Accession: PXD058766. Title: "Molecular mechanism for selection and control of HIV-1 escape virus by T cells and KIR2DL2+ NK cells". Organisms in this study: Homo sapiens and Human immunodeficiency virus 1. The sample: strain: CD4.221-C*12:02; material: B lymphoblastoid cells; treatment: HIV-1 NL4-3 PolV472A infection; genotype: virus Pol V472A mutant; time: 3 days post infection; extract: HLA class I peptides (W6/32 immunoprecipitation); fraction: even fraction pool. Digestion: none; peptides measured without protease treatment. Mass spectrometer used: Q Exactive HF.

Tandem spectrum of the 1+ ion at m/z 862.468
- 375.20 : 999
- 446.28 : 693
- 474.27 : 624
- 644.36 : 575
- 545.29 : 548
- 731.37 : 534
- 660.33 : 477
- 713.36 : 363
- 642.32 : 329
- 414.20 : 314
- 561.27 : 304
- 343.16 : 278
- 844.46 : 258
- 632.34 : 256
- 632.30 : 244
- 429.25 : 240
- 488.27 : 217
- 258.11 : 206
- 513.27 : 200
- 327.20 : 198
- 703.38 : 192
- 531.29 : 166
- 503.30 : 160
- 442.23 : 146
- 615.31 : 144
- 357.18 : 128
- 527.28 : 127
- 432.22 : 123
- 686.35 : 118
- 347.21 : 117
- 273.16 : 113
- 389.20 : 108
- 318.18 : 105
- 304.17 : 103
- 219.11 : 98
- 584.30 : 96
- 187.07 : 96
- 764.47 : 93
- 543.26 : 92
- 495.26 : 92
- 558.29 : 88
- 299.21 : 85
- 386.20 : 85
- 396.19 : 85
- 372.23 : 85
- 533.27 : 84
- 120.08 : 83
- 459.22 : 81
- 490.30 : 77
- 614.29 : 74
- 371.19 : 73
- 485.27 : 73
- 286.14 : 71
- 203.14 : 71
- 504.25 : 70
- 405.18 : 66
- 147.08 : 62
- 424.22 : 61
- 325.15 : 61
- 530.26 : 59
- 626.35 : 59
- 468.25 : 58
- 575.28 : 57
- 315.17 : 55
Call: FAVGVGEAL
How sure: confident
Elemental formula: C40H63N9O12 | Intensity explained: 68% | Bonds covered: 7 of 8 | Protein: Collagen alpha-1(XXII) chain (COL22A1, Q8NFW1) | Protein's organism: Homo sapiens | Order taken from the database: F1-A2
Identified fragments:
immonium F 120.08
GE internal 187.07
y2 203.14
b2 219.11
GEA internal 258.11
VGE internal 286.14
b3 318.18
AVGV internal 327.20
GVGE internal 343.16
a4 347.21
VGEA internal 357.18
y4-18 371.19
b4 375.20
y4 389.20
a5 446.28
b5 474.27
y5 488.27
a6 503.30
y6-18 527.28
b6 531.29
y6 545.29
y7-18 626.35
a7 632.34
b7-18 642.32
y7 644.36
b7 660.33
a8 703.38
b8-18 713.36
b8 731.37
p-18 844.46